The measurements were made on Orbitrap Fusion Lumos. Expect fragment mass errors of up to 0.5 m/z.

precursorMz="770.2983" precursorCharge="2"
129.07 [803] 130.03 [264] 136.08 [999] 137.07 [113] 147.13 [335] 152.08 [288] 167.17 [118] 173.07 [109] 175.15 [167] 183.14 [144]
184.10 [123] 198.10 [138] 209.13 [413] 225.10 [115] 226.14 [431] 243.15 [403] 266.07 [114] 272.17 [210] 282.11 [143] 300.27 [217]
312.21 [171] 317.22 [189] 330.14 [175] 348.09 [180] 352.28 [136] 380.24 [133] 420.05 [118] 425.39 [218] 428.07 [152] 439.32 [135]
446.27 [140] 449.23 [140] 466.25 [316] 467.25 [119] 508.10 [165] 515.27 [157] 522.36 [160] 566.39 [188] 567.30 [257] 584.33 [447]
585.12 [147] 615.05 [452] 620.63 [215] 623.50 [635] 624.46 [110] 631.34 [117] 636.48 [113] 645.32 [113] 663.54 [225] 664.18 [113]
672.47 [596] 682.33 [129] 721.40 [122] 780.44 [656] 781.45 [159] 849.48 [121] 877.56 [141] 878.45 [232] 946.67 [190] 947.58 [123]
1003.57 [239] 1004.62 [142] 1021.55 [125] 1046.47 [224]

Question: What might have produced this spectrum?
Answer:
  NKGPS(+79.97)PVS(+79.97)S(+79.97)EGIK, almost certain, 99%

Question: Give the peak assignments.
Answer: y1-H2O (129.07); y6 (780.44); b2-NH3 (226.14); b2 (243.15); y1 (147.13); b5-H3PO4 (466.25); y8-H3PO4 (878.45); b3 (300.27); a3 (272.17); y3 (317.22); y5-H3PO4 (515.27); b3-H2O or b6-H3PO4^2 (282.11); y4 (446.27); b4-NH3 (380.24); y6-H3PO4 (682.33); prec-H3PO4^2 (721.40); b5-H3PO4 M+1 (467.25); b2-H2O (225.10)